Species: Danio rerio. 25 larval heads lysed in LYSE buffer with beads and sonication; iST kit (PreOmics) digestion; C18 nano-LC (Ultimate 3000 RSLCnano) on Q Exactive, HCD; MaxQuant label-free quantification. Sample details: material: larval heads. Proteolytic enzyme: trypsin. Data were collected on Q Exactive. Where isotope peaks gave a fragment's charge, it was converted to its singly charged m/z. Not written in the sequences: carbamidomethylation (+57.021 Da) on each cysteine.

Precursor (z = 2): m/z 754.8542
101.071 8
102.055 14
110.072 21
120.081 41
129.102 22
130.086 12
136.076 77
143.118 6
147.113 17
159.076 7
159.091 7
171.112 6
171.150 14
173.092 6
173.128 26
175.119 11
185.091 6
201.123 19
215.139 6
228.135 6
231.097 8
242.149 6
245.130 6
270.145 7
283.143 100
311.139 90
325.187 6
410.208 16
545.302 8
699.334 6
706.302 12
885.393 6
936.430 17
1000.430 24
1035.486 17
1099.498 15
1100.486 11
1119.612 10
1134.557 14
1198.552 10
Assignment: YFVVDADEM[+15.9949]YLK
Reliability: firm, 99%
Precursor mass error: +2.2 ppm
Matched intensity: 65%
Bonds covered: 6 of 11
Observed mass: 1507.694 Da
Cleavage: one end was not made by the enzyme
Order taken from the database: Y1-F2, A6-D7, E8-L11
Ion assignments: {"y(1)": 147.113, "y(5)": 699.334, "y(7)": 885.393, "y(8)": 1000.430, "y(9)": 1099.498, "y(10)": 1198.552, "b(2)": 311.139, "b(3)": 410.208, "y(1)-H2O": 129.102, "y(1)-NH3": 130.086, "y(8)-CH4SO": 936.430, "a(2)": 283.143, "immonium E": 102.055, "immonium F": 120.081, "immonium Y": 136.076}